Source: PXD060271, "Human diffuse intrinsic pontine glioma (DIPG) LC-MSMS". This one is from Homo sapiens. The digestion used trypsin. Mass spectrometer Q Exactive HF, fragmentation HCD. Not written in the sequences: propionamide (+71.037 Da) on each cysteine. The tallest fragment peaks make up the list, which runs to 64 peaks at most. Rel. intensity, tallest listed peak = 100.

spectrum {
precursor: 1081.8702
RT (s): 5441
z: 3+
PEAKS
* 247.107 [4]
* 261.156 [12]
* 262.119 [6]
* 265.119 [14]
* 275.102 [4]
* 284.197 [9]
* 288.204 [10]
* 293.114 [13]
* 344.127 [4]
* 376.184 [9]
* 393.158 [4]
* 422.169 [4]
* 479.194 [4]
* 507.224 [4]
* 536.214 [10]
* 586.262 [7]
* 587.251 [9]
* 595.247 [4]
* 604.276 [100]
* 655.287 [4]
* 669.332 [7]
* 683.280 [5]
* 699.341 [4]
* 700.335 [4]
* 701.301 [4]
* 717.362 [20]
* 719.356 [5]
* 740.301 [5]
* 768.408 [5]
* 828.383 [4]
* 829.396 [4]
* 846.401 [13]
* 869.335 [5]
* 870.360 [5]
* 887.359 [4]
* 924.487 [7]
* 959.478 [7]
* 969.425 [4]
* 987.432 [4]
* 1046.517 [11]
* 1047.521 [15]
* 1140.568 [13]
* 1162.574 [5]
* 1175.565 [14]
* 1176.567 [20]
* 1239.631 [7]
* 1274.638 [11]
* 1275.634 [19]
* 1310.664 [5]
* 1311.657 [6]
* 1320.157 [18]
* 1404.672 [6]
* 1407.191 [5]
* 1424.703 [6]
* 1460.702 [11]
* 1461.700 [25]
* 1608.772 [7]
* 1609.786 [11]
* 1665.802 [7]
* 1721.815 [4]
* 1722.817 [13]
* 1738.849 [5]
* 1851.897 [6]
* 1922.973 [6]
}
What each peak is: 288.204 (y2 +LR) | 669.332 (y5 +HED) | 768.408 (y6 +V) | 924.487 (y8 +GV) | 1140.568 (y10 +SE) | 1239.631 (y11 +V) | 1310.664 (y12 +A) | 1424.703 (y13 +N) | 1609.786 (y15 +NA) | 1738.849 (y16 +E) | 1851.897 (y17 +L) | 1922.973 (y18 +A) | 1162.574 (y22^2+) | 1320.157 (y25^2+ +PFA) | 1407.191 (y26^2+ +C) | 284.197 (b3 +LVA) | 376.184 (y6-NH3^2+) | 1721.815 (y16-NH3) | 1311.657 (y25-NH3^2+) | 393.158 (int. AFC)
Putative peptide: LVAFCPFASSQVALENANAVSEGVVHEDLR
Match probability: 90%
Other contenders: none
Modified residues: only the fixed ones; Molecular formula: C142H223N39O46S; Theoretical neutral mass: 3242.6030 Da; Precursor error: -4.4 ppm; Bonds covered: 16 of 29; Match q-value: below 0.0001; Protein: Nucleolar protein 56 (NOP56, O00567); Location: 48-77; Residues the ladder does not order: L1-A3, P6-A8, S9-V12, N16-A17, S21-E22, G23-V24, H26-D28, L29-R30